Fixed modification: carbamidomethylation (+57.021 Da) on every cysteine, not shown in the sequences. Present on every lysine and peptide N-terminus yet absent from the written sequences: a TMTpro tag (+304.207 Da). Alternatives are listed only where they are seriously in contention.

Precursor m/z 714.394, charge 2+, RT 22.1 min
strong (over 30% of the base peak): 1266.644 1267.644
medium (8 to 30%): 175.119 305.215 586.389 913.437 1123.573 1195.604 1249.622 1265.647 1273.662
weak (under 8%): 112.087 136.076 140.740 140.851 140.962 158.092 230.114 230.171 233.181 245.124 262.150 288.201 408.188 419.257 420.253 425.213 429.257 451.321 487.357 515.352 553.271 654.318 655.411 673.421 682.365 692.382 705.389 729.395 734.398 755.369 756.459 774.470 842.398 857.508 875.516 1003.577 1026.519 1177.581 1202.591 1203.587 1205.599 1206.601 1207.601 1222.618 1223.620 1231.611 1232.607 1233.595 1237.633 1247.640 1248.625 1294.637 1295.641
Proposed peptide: PLASTTQYSR
Confidence: near certain
Modifications: only the fixed ones | Molecular formula: C56[13C]7H103N15[15N]2O20 | Matched intensity: 25% | Neutral mass: 1426.773 Da
Peaks accounted for: 112.087 = R-NH3 immonium, 136.076 = Y immonium, 158.092 = y1-NH3, 175.119 = y1, 245.124 = y2-NH3, 262.150 = y2, 305.215 = intact tag, 408.188 = y3-NH3, 425.213 = y3, 487.357 = a2, 515.352 = b2, 553.271 = y4, 586.389 = b3, 654.318 = y5, 655.411 = b4-H2O, 673.421 = b4, 705.389 = precursor-H2O^2, 755.369 = y6, 756.459 = b5-H2O, 774.470 = b5, 842.398 = y7, 857.508 = b6-H2O, 875.516 = b6, 913.437 = y8, 1003.577 = b7, 1026.519 = y9

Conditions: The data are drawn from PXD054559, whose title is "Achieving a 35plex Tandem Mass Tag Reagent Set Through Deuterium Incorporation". The analysed material came from Homo sapiens. Cell lysis in 8 M urea/EPPS, reduction (TCEP), alkylation (iodoacetamide), chloroform-methanol precipitation, Lys-C/trypsin digestion, TMTpro/TMTproD labelling with bridge channel, pooling, Sep-Pak desalting; Orbitrap Exploris 480 / Eclipse LC-MS/MS. The proteins were cleaved with trypsin. Peptide fragmentation: HCD.